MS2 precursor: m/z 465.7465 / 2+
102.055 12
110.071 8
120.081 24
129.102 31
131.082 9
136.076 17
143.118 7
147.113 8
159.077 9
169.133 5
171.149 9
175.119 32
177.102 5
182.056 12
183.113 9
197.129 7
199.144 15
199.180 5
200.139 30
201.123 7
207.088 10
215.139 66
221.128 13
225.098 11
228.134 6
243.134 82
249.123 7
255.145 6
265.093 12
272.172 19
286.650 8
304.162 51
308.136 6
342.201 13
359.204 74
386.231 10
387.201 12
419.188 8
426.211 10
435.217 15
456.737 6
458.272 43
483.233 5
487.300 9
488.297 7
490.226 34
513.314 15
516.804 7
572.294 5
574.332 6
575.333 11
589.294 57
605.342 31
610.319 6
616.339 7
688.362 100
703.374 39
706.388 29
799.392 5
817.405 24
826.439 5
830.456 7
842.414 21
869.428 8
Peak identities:
  175.119 y1+
  304.162 y2+
  419.188 y3+
  490.226 y4+
  589.294 y5+
  688.362 y6+
  817.405 y7+
  243.134 b2+
  342.201 b3+
  799.392 y7-H2O+
  215.139 a2+
  171.149 internal VV-CO
  199.144 internal VV
  102.055 immonium E
Likeliest peptide: LEVVADER, almost certain
Modified residues: none
Elemental formula: C39H67N11O15
Precursor error: -3.6 ppm
Explained intensity: 43%
Cleavages seen: 7 of 7
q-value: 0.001
Protein match: Thiazole synthase (thiG, A0A845V3G0)
Location: 99-106
Species: Streptomyces albidoflavus
Stretches of unproven order: none

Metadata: The protease here was trypsin. Which instrument and fragmentation? Orbitrap Exploris 480 and HCD.